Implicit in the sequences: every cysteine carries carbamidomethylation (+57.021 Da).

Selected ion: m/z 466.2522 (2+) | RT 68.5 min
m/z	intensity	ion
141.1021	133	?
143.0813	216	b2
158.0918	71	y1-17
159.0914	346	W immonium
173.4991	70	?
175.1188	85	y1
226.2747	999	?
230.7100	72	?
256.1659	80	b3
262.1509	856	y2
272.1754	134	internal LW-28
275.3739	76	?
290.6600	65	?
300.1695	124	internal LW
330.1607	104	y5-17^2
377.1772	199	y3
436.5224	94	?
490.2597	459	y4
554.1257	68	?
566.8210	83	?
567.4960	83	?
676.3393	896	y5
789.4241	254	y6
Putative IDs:
- AALWLDSR (secure)
Modifications: none; Elemental formula: C42H66N12O12; Error: -2.6 ppm; Share of listed intensity explained: 69%; Backbone bonds with an ion: 6 of 7; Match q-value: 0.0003; Protein: 38 kDa RNA-binding protein (RB38, Q6EMK7); Location: 266-273; Precursor neutral mass: 930.490 Da; Order not shown by the fragments: none

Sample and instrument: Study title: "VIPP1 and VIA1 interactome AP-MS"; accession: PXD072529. Species in the dataset: Synechocystis sp. PCC 6803 and Chlamydomonas reinhardtii. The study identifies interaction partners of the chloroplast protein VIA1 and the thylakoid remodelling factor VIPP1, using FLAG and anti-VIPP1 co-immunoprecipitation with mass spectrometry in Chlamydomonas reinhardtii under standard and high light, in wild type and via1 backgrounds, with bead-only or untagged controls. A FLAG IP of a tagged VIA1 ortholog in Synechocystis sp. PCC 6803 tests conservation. Enzyme: trypsin. Frag. method: HCD.